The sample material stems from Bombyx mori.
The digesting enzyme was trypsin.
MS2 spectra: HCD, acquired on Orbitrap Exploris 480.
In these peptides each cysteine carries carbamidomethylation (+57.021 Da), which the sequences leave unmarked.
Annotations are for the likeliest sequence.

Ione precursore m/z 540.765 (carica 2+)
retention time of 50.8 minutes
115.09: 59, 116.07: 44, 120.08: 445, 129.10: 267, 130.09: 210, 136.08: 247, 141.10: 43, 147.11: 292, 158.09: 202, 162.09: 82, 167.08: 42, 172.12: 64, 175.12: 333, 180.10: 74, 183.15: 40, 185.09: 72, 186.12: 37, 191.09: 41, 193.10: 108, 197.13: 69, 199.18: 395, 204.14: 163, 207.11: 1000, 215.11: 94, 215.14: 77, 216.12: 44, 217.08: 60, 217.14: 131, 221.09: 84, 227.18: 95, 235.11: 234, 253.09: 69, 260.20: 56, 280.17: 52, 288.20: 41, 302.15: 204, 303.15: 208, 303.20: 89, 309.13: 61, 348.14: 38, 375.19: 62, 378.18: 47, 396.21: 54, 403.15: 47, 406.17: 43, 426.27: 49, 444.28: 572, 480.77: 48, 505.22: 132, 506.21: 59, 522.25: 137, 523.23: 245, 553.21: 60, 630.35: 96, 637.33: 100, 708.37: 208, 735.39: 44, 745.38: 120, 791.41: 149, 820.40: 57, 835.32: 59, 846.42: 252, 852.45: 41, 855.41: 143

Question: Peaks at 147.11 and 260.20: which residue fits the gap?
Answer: The two peaks differ by 113.09; this matches leucine or isoleucine (L/I), residue mass 113.08.

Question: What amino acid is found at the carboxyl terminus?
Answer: Lysine, symbol K.

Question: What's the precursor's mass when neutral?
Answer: 1079.515 Da, which is the difference m/z − 1.00728 multiplied by 2.

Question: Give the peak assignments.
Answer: {"a2": 207.11, "y4": 444.28, "Imm-F": 120.08, "y1": 147.11, "y1-H2O": 129.10, "y8": 846.42, "b2": 235.11, "y1-NH3": 130.09, "y7": 745.38, "y6": 630.35, "y2": 260.20, "y4-H2O": 426.27, "TDAD internal": 403.15}

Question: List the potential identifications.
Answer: SFTDADPSIK - firm, 99%

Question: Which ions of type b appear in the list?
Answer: b2.

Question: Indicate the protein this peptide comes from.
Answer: Alpha-1,3-mannosyl-glycoprotein 2-beta-N-acetylglucosaminyltransferase (gly, F8WLR8), residues 144 to 153.